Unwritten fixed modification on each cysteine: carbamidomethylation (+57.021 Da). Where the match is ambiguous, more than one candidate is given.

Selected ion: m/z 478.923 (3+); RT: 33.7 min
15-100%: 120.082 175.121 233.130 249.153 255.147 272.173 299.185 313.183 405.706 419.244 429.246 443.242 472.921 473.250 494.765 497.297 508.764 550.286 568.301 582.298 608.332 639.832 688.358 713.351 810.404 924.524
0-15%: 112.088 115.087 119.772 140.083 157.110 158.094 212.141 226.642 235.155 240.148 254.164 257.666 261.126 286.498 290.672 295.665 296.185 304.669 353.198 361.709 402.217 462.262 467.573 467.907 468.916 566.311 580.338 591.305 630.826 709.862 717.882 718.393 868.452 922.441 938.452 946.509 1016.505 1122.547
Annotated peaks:
175.121 → y1 +R
272.173 → y2 +P
419.244 → y3 +F
550.286 → y4 +M
713.351 → y5 +Y
810.404 → y6 +P
405.706 → y6++
1122.547 → y9 +PSQ
639.832 → y10++ +R
157.110 → b2++ +RR
497.297 → b4 +PS
249.153 → b4++
313.183 → b5++ +Q
361.709 → b6++ +P
443.242 → b7++ +Y
508.764 → b8++ +M
582.298 → b9++ +F
630.826 → b10++ +P
158.094 → y1-NH3
254.164 → y2-H2O
255.147 → y2-NH3
402.217 → y3-NH3
296.185 → b2-NH3
240.148 → b4-H2O++
608.332 → b5-NH3
304.669 → b5-NH3++
353.198 → b6-NH3++
868.452 → b7-NH3
472.921 → precursor-H2O+++
473.250 → precursor-NH3+++
717.882 → precursor++
233.130 → int PY-CO
261.126 → int PY
112.088 → imm. R-NH3
120.082 → imm. F
Rank 1: RRPSQPYMFPR - 0.99
Modified residues: none | Monoisotopic mass: 1433.7350 Da | Backbone bonds with an ion: 9 of 10 | Protein: Retinoic acid receptor gamma (RARG, P13631) | Protein positions: 368-378 | Protein's organism: Homo sapiens | Order not shown by the fragments: P3-S4

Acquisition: The sample was prepared from Homo sapiens. Digestion was done with trypsin. Peptides were fragmented with HCD.